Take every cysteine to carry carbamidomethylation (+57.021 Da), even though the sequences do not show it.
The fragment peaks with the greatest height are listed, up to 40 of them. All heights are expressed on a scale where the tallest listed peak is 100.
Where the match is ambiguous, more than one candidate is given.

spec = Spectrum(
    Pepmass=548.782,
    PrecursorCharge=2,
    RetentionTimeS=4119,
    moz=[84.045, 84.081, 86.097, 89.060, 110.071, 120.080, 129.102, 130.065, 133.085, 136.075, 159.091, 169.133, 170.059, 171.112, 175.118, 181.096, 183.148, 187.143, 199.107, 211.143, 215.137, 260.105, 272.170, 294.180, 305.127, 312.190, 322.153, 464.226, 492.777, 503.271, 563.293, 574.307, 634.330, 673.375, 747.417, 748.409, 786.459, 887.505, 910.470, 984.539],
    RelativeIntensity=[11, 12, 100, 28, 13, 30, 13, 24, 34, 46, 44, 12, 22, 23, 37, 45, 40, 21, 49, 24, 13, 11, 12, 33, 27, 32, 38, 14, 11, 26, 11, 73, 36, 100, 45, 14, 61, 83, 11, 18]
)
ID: WYLAVTMGR
Confidence: high
Molecular formula: C51H77N13O12S
Theoretical neutral mass: 1095.5535 Da
Share of listed intensity explained: 29%
Backbone bonds with an ion: 6 of 8
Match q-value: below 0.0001
From protein: Pyrophosphate--fructose 6-phosphate 1-phosphotransferase (pfp, A0A0K2GGX4)
Residues: 175-183
Species: Nitrospira moscoviensis
Order not fixed by the main ion series: T6-G8
What each peak is: y1 at 175.118 | y4 at 464.226 | y5 at 563.293 | y6 at 634.330 | y7 at 747.417 | y8 at 910.470 | a2 at 322.153 | immonium L/I at 86.097 | immonium Y at 136.075 | immonium W at 159.091
Looks chimeric with: LPTIVAAWAR (2+), giving b2 at 211.143 | b3 at 312.190 | y4 at 503.271 | y5 at 574.307 | y6 at 673.375 | y7 at 786.459 | y8 at 887.505

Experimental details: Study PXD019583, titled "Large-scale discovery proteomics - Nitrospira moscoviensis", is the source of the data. The sample derives from Nitrospira moscoviensis. Recorded for this sample: run type: fraction series; strain: M-1; genome: NZ_CP011801.1; material: cells; medium: NOB mineral salts medium with nitrite; setting: membrane bioreactor, steady state; extract: soluble protein fraction, high pH reversed-phase fractionated; fraction: high pH fraction 8. Digestion of the proteins employed trypsin. Data acquired on Q Exactive.